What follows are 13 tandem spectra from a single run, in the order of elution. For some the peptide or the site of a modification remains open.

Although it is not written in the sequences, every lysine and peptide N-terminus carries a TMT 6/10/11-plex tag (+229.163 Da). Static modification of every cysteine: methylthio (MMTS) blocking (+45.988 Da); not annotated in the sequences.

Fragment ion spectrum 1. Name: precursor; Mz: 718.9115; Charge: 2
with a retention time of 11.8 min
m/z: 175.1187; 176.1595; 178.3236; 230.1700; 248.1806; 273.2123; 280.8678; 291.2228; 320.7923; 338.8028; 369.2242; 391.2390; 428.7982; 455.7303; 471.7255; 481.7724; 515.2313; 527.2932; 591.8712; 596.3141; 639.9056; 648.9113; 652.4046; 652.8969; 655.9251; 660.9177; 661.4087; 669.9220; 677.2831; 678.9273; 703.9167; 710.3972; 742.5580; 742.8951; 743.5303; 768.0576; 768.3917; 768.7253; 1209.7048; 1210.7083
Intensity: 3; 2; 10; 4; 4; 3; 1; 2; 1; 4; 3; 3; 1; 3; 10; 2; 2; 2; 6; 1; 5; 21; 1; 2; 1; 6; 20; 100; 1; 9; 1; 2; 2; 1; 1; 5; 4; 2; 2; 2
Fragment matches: y1 (175.12), cleaved tag (230.17), y3 (369.22), y5 (527.29), y6-H3PO4 (596.31), parent-H3PO4++ (669.92), parent-NH3++ (710.40), b2 (743.53)
Best candidate: KRS(ph)SAPPR
Estimated probability: 0.95
Close rivals: KRSS(ph)APPR (0.05)
Localization is not certain.

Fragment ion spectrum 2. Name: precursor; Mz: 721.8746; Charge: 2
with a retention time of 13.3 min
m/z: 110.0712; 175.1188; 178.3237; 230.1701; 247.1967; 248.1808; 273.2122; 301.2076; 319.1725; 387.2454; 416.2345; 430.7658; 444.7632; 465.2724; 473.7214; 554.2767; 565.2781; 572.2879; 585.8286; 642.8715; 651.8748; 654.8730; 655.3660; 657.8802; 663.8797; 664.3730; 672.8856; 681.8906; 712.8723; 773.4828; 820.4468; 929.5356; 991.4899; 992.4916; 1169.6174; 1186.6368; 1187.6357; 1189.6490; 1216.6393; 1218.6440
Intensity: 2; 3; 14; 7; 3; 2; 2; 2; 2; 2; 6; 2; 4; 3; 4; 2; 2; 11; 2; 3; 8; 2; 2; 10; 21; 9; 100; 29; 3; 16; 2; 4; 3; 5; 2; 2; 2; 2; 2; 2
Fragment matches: y1 (175.12), cleaved tag (230.17), a1 (273.21), b1 (301.21), y3 (319.17), y5++ (387.25), b2 (416.23), y7-H3PO4++ (465.27), b6-NH3++ (554.28), b4-H3PO4 (572.29), b8-H3PO4++ (585.83), parent-H3PO4++ (672.89), parent-H2O++ (712.87), y5 (773.48), y7-H3PO4 (929.54)
Best candidate: ADSS(ph)PKGSR
Estimated probability: 0.75
Close rivals: ADS(ph)SPKGSR (0.20)
Localization is not certain.

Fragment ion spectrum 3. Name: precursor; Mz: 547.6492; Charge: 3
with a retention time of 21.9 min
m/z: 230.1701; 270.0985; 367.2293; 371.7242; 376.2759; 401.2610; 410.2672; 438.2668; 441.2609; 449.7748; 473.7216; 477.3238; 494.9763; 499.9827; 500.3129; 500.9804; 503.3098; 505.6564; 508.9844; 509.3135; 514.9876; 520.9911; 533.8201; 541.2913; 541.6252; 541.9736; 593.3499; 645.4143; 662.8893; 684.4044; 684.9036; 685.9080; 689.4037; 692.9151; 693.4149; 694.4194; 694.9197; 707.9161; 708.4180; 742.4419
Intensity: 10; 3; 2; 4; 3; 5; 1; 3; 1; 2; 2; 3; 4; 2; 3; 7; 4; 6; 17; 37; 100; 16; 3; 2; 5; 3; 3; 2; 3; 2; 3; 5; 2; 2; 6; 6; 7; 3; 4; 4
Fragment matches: cleaved tag (230.17), b4++ (371.72), y1 (376.28), y5-H3PO4++ (401.26), b5-NH3++ (441.26), b5++ (449.77), y2 (477.32), parent-H3PO4+++ (514.99), b7-H3PO4++ (533.82), parent-NH3+++ (541.97), y4-H3PO4 (645.41), b4 (742.44)
Best candidate: QRIDRVS(ph)TK
Estimated probability: 0.95

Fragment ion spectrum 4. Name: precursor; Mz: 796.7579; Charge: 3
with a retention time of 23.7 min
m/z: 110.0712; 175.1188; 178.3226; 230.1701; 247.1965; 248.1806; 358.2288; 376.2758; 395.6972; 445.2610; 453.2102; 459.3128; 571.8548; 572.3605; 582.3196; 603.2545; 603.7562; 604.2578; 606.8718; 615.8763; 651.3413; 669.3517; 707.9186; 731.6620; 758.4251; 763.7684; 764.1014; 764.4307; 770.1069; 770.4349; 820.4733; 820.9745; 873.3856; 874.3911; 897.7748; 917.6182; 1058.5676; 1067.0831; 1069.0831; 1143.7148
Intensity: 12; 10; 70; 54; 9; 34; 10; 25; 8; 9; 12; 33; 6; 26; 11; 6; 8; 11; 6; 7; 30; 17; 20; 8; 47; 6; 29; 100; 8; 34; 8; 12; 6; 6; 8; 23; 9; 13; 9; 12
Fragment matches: imm. H (110.07), cleaved tag (230.17), b1 (358.23), y1 (376.28), b2 (445.26), y4++ (459.31), y6++ (572.36), b3 (582.32), y7-H2O++ (606.87), y7++ (615.88), b4-H3PO4 (651.34), y9++ (707.92), parent-H3PO4+++ (764.10), y11++ (820.47), y11++ isotope (820.97), y4 (917.62), y6 (1143.71)
Best candidate: QSHS(ph)PQPSSPEPSKK
Estimated probability: 0.95

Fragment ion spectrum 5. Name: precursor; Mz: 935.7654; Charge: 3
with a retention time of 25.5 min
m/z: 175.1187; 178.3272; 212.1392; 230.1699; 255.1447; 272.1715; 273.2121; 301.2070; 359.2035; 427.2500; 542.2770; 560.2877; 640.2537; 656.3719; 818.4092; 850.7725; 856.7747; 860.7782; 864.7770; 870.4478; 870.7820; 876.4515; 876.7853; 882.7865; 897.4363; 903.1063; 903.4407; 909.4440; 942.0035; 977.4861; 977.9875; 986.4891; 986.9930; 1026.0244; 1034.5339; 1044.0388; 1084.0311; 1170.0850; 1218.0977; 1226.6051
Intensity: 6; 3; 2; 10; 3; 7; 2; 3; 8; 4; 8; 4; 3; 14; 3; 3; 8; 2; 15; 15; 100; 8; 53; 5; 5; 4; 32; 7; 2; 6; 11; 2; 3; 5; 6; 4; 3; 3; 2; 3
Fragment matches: y1 (175.12), cleaved tag (230.17), y2-NH3 (255.14), y2 (272.17), a1 (273.21), b1 (301.21), y3 (359.20), b3-H3PO4 (427.25), b4-H3PO4 (542.28), b4 (640.25), y6 (656.37), parent-H3PO4+++ (903.11), y17-H3PO4++ (1034.53)
Best candidate: AGS(ph)DGEANKAEERES(ph)PTVSPR
Estimated probability: 0.90

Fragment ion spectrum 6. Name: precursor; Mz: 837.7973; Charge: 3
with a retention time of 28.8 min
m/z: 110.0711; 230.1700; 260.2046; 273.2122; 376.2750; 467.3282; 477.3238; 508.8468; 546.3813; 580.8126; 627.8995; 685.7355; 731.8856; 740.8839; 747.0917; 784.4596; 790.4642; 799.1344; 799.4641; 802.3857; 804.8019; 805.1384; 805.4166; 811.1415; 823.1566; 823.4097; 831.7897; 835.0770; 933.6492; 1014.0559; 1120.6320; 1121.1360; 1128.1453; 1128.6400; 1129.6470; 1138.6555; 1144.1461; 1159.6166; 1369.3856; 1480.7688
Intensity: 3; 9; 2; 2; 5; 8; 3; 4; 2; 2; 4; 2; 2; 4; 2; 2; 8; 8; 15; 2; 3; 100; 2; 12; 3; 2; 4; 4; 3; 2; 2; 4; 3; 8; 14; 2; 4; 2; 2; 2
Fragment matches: imm. H (110.07), cleaved tag (230.17), y1 (376.28), y4++ (467.33), y2 (477.32), y5-H3PO4++ (508.85), y7-H3PO4++ (627.90), b11-H3PO4++ (740.88), parent-H3PO4+++ (805.14), parent-H2O+++ (831.79), y4 (933.65), b8 (1159.62), b11-H3PO4 (1480.77)
Best candidate: ESERVTVETHT(ph)KVTK
Estimated probability: 0.80
Close rivals: ESERVTVET(ph)HTKVTK (0.05)
Localization is not certain.

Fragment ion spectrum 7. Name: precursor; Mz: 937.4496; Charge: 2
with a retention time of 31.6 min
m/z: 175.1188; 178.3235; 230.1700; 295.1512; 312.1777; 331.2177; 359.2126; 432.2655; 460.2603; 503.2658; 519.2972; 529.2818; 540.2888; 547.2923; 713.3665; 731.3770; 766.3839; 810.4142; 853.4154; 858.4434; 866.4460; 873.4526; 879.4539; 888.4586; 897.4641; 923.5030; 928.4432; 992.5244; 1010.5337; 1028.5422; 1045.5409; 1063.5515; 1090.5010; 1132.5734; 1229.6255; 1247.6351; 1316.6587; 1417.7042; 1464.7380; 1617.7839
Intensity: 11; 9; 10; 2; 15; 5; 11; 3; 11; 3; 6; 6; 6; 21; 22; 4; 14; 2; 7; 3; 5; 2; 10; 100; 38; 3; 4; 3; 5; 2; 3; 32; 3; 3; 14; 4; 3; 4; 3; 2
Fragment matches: y1 (175.12), cleaved tag (230.17), y2-NH3 (295.15), y2 (312.18), a1 (331.22), b1 (359.21), a2 (432.27), b2 (460.26), a3 (519.30), b3-H2O (529.28), y4 (540.29), b3 (547.29), b5-H3PO4 (713.37), y6 (766.38), b6-H3PO4 (810.41), y7 (853.42), parent-H3PO4++ (888.46), b7-H3PO4 (923.50), parent-H2O++ (928.44), b8-H3PO4 (1010.53), y9-H2O (1045.54), y9 (1063.55), b8-H2O (1090.50), y10-H3PO4 (1132.57), y11-H3PO4 (1229.63), y12-H3PO4 (1316.66), y13-H3PO4 (1417.70), b12-H3PO4 (1464.74)
Best candidate: ETSPS(ph)PLSPEVEHR
Estimated probability: 0.98

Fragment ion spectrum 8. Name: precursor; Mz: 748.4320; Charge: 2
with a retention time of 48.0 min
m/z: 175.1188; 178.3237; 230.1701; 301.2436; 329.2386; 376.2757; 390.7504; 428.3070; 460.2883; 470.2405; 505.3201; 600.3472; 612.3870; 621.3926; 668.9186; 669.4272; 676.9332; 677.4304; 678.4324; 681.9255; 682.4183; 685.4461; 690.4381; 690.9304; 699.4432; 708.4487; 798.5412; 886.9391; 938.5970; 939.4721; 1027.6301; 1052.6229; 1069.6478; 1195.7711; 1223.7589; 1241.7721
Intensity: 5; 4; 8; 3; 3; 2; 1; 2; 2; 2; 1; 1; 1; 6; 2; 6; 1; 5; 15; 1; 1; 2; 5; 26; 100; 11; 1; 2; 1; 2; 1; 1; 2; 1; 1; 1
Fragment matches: y1 (175.12), cleaved tag (230.17), a1 (301.24), b1 (329.24), b2 (428.31), y4 (460.29), b8-H3PO4++ (505.32), y6-H3PO4 (600.35), b10-H3PO4++ (612.39), parent-H3PO4++ (699.44), b5 (798.54), b7-H3PO4 (938.60), y10-H3PO4 (1069.65), b10-H3PO4 (1223.76)
Best candidate: VVTLRAS(ph)ATLR
Estimated probability: 0.98

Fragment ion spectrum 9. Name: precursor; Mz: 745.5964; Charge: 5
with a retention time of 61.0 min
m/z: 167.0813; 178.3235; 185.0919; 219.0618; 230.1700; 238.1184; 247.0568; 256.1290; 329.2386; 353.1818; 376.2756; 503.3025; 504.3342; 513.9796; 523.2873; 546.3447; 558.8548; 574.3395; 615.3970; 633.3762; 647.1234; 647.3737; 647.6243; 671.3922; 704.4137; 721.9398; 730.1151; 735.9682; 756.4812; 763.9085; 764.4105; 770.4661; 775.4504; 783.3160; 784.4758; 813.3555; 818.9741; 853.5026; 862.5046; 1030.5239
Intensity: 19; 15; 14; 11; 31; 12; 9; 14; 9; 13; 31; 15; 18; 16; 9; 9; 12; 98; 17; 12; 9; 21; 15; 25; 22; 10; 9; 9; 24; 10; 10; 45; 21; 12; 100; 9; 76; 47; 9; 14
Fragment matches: int. PS-H2O (167.08), int. PS (185.09), int. PC-CO (219.06), cleaved tag (230.17), int. SAP-H2O (238.12), int. PC (247.06), int. SAP (256.13), b1 (329.24), int. PSPA (353.18), y1 (376.28), b3 (503.30), y2 (504.33), y10+++ (513.98), int. PAPSAV (523.29), a4 (546.34), b4 (574.34), y3 (633.38), b5 (671.39), y4 (704.41), y9++ (721.94), a6 (756.48), y10++ (770.47), y5 (775.45), b6 (784.48), y12-H3PO4++ (853.50), b8 (1030.52)
Best candidate: VSSAPIPCPSPSPAPSAVPS(ph)PPKNVAAEQK
Estimated probability: 0.45
Close rivals: VSSAPIPCPS(ph)PSPAPSAVPSPPKNVAAEQK (0.20); VSSAPIPCPSPS(ph)PAPSAVPSPPKNVAAEQK (0.20); VSSAPIPCPSPSPAPS(ph)AVPSPPKNVAAEQK (0.05)
Localization is not certain.

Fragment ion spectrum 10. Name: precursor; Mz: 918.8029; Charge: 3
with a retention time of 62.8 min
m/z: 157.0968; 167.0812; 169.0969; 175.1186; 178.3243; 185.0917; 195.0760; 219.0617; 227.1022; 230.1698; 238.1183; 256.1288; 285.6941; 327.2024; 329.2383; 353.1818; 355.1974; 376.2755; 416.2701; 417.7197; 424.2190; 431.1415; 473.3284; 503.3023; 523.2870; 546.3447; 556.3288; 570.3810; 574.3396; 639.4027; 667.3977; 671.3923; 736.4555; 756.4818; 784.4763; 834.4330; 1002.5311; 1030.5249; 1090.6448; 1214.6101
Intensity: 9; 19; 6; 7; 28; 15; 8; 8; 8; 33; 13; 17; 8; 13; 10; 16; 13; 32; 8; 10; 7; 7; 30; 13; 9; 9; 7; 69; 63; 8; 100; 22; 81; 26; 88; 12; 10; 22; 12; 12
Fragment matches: int. PS-CO (157.10), int. PS-H2O (167.08), int. AP (169.10), int. PS (185.09), cleaved tag (230.17), int. SAP-H2O (238.12), int. SAP (256.13), y3++ (285.69), b1 (329.24), int. PSPA (353.18), int. PSAV (355.20), y1 (376.28), b2 (416.27), y5++ (417.72), int. PAPSA (424.22), int. PCPS (431.14), y2 (473.33), b3 (503.30), int. PAPSAV (523.29), a4 (546.34), b4-H2O (556.33), y3 (570.38), b4 (574.34), y4-H3PO4 (639.40), b5 (671.39), y5-H3PO4 (736.46), a6 (756.48), b6 (784.48), y5 (834.43), a8 (1002.53), b8 (1030.52), y9-H3PO4 (1090.64), b10 (1214.61)
Best candidate: VSSAPIPCPSPSPAPSAVPS(ph)PPK
Estimated probability: 0.99

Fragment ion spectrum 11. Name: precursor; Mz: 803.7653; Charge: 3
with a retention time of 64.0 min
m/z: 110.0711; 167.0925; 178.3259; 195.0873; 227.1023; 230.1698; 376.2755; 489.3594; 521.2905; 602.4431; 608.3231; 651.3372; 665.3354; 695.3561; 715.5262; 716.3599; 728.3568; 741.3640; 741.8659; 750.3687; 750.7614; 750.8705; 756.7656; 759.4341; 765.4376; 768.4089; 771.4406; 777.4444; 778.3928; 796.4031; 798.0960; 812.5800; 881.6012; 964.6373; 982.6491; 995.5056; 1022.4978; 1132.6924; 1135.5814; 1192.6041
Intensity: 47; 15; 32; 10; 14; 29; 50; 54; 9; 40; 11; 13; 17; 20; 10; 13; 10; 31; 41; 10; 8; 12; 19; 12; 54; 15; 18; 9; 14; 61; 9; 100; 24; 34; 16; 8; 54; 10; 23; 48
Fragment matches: imm. H (110.07), int. GH-CO (167.09), int. GH (195.09), int. PE (227.10), cleaved tag (230.17), y1 (376.28), y2 (489.36), b3 (521.29), y3 (602.44), b4 (608.32), b11++ (665.34), b5 (695.36), y4 (715.53), b13-H3PO4++ (750.37), b13-H3PO4++ isotope (750.87), a6 (768.41), b6-H2O (778.39), b6 (796.40), parent-NH3+++ (798.10), y5 (812.58), y6-H3PO4 (881.60), y7-H3PO4 (982.65), b8 (1022.50), b9 (1135.58), b10 (1192.60)
Best candidate: GSFSSTPELGHTS(ph)PLLLK
Estimated probability: 0.98

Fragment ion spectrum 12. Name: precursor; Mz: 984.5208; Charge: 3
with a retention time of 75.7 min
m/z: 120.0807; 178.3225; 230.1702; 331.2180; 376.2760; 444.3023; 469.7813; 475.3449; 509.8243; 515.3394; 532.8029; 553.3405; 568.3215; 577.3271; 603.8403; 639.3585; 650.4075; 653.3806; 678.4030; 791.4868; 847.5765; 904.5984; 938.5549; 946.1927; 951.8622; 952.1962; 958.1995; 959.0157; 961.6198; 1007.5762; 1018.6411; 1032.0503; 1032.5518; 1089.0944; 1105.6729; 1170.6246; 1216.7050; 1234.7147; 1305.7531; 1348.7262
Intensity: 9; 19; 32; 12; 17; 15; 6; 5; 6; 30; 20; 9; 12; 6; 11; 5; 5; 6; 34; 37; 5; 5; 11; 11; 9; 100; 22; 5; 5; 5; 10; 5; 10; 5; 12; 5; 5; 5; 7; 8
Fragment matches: imm. F (120.08), cleaved tag (230.17), b1 (331.22), y1 (376.28), b2 (444.30), y7++ (509.82), b3 (515.34), y8++ (553.34), a4 (650.41), y10++ (653.38), b4 (678.40), b5 (791.49), y4 (847.58), y5 (904.60), b6 (938.55), parent-H3PO4+++ (951.86), y6 (961.62), b7-H3PO4 (1007.58), y7 (1018.64), y19-H3PO4++ (1032.05), y19-H3PO4++ isotope (1032.55), y8 (1105.67), y9-H2O (1216.71), y9 (1234.71), y10 (1305.75)
Best candidate: TLAYLFS(ph)GAAAAAEAESGGGGGKK
Estimated probability: 0.99

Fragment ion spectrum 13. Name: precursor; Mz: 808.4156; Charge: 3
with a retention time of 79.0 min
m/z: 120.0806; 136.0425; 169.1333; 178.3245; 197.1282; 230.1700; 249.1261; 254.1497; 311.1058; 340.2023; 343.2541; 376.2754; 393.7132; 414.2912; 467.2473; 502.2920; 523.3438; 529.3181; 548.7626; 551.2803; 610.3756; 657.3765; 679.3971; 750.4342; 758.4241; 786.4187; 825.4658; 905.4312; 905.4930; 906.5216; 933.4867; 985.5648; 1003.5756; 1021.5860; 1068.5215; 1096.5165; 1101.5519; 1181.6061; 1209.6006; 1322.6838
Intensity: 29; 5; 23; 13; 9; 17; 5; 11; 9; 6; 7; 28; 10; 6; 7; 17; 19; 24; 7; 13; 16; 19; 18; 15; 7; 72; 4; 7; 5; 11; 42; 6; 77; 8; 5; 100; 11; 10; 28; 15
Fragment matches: imm. F (120.08), int. PV-CO (169.13), int. PV (197.13), cleaved tag (230.17), int. PVG (254.15), y4-H3PO4++ (340.20), b1 (343.25), y1 (376.28), b2 (414.29), y8-H3PO4++ (502.29), y2 (523.34), y8++ (551.28), y3 (610.38), y4-H3PO4 (679.40), y5-H3PO4 (750.43), y6 (905.43), y7-H3PO4 (906.52), y8-H3PO4 (1003.58), y8 (1101.55)
Best candidate: LAM(ox)QEFMILPVGAS(ph)SFK
Estimated probability: 0.45
Close rivals: LAMQEFM(ox)ILPVGAS(ph)SFK (0.40)
Localization is not certain.

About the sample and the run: In terms of species, the sample is from Mus musculus. Sample conditions: strain: C57BL/6J; material: quadriceps muscle; extract: TiO2 phosphopeptide enrichment (acetyl-lysine flow-through); sex: male; mixed groups: young, aged, aged + Corylin, pooled reference. Digest: trypsin. Spectrometer: Orbitrap Fusion Lumos.